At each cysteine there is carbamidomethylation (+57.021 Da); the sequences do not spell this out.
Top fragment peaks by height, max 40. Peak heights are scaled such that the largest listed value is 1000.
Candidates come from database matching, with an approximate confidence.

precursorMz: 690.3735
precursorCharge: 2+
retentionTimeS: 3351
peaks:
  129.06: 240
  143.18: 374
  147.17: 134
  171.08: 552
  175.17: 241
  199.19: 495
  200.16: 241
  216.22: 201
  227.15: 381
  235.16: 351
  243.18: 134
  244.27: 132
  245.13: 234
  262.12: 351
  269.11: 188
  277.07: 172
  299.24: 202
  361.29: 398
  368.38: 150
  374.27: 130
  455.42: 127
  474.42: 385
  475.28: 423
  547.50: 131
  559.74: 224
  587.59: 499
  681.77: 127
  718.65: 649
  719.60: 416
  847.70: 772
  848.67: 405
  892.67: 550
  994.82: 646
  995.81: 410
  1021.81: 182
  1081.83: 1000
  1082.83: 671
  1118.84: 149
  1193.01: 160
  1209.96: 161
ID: VAQSFEMIIVSR
Reliability: firm
Could also be: none
Modifications: none
Chemical formula: C61H102N16O18S
Intensity explained: 63%
Precursor neutral mass: 1378.732 Da
Order not shown by the fragments: V1-A2
Peak annotations: 175.17 y1; 262.12 y2; 361.29 y3; 474.42 y4; 587.59 y5; 718.65 y6; 847.70 y7; 994.82 y8; 1081.83 y9; 1209.96 y10; 171.08 b2; 299.24 b3; 1118.84 b10; 245.13 y2-NH3; 368.38 b4-H2O; 143.18 a2; 681.77 p-H2O²⁺; 848.67 y7+i; 995.81 y8+i; 1082.83 y9+i

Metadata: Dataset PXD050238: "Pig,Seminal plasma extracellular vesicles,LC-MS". The sample is from Sus scrofa domesticus. Conditions of this sample: strain: Yorkshire; material: seminal plasma extracellular vesicles; extract: ultracentrifugation-isolated vesicles, urea lysis, FASP trypsin digest. The peptides come from proteins digested with trypsin. Fragmentation: HCD; instrument: Orbitrap Fusion. Fragment masses are of low resolution, good to about 0.5 m/z.